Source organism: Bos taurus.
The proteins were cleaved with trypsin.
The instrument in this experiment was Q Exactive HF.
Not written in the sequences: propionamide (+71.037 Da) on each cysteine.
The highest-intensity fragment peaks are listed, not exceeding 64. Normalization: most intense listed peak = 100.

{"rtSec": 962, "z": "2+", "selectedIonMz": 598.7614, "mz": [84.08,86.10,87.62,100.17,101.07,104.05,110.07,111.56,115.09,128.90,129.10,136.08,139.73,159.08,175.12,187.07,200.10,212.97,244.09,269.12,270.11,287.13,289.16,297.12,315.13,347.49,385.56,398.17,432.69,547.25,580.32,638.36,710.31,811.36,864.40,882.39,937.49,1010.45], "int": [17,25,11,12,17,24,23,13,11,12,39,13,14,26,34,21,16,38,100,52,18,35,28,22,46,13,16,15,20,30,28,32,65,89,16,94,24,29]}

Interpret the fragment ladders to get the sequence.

The uncharged mass of the precursor at m/z 598.7614 (2+) is 1195.508 Da.

In the y series, reading runs from the C-terminus and begins at water plus a proton (19.018):
y1 175.12: +156.10 = R
y2 289.16: +114.04 = N
y4 547.25: +258.09 = possibly E + E
y5 710.31: +163.06 = Y
y6 811.36: +101.05 = T
y7 882.39: +71.03 = A
y(n) 1010.45: +128.06 = a mass that would fit Q, or A + G
MH+ - last y ion: 186.07 = a mass that would fit W, or A + D, or E + G

b series, reading in from the N-terminus, initial value a proton (1.007):
b(n) 187.07: +186.06 = a mass that would fit W, or A + D, or E + G
b(n) 244.09: +57.02 = G
b(n) 315.13: +71.04 = A

What the steps support is [gap 186.06]GAATY[gap 258.09]NR; they leave the rest open.

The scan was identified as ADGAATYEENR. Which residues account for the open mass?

- AD: calculated 186.064, observed 186.06
- EE: calculated 258.085, observed 258.09
Total: 1195.511 Da calculated, 1195.508 Da from the precursor.

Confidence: secure
Peak annotations: y_1 175.12, y_2 289.16, y_4 547.25, y_5 710.31, y_6 811.36, y_7 882.39, y_9 1010.45, b_2 187.07, b_3 244.09, b_4 315.13, y_7-H2O^2 432.69, b_4-H2O 297.12, a_2 159.08, a_4 287.13, internal-GAA 200.10, Y immonium 136.08